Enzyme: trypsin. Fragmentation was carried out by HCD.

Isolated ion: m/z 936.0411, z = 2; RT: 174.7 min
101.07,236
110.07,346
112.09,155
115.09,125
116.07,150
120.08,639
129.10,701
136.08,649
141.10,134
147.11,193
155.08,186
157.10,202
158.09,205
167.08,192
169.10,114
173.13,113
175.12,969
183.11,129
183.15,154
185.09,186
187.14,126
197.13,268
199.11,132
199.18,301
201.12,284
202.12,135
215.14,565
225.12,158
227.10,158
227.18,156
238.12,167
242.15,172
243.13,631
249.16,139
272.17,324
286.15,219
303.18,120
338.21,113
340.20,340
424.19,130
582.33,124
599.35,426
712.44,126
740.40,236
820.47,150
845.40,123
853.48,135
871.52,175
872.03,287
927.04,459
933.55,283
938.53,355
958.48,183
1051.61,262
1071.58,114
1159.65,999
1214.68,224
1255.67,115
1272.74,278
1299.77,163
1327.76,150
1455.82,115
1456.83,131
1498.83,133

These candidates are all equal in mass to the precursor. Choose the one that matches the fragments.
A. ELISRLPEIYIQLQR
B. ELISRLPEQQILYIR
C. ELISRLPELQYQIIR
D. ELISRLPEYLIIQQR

A, which is ELISRLPEIYIQLQR.

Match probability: 99%
Labelled peaks: 175.12 [y1] | 303.18 [y2] | 820.47 [y6] | 933.55 [y7] | 1159.65 [y9] | 1272.74 [y10] | 871.52 [y14^2+] | 243.13 [b2] | 599.35 [b5] | 712.44 [b6] | 938.53 [b8] | 1051.61 [b9] | 1214.68 [b10] | 1327.76 [b11] | 1455.82 [b12] | 158.09 [y1-17] | 286.15 [y2-17] | 1498.83 [y12-17] | 225.12 [b2-18] | 338.21 [b3-18] | 582.33 [b5-17] | 215.14 [a2] | 1299.77 [a11] | 927.04 [parent-18^2+] | 173.13 [internal IS-28] | 183.11 [internal IS-18] | 199.11 [internal PE-28] | 199.18 [internal LI-28] | 201.12 [internal IS] | 227.10 [internal PE] | 227.18 [internal LI] | 242.15 [internal IQ] | 101.07 [imm Q] | 112.09 [imm R-17] | 136.08 [imm Y] | 872.03 [y14^2+ isotope] | 1456.83 [b12 isotope]